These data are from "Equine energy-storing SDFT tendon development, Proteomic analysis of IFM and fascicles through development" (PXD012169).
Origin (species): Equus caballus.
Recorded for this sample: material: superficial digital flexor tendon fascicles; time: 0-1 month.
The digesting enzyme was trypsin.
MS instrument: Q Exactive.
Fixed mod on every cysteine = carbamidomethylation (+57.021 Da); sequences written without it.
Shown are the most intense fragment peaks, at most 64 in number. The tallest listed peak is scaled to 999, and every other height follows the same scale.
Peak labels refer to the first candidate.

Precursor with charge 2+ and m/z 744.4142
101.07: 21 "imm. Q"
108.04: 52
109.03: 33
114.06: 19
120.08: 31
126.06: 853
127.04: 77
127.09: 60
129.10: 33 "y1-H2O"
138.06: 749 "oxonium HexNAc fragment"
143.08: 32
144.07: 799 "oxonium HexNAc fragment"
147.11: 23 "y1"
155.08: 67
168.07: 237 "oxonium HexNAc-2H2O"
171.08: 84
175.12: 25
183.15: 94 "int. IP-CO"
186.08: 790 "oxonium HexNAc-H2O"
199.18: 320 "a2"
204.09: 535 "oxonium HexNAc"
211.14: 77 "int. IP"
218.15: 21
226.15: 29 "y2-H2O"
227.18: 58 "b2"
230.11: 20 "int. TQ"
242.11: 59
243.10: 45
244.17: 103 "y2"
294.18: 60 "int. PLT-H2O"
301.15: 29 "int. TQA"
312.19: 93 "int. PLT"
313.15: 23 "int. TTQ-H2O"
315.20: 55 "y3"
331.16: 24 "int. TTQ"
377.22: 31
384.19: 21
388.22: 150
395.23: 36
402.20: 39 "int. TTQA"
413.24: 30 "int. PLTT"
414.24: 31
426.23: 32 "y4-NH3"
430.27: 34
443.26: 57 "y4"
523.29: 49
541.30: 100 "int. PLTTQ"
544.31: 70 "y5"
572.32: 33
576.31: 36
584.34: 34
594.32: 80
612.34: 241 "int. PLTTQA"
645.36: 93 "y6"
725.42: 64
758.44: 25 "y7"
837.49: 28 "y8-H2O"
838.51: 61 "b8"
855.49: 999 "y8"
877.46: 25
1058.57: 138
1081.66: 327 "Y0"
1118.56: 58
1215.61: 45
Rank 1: LIPLTTQAPK with O-linked sugar of composition HexNAc2 (+406.159 Da) (unlocalised)
Assignment confidence: high, 90%
Observed mass: 1486.814 Da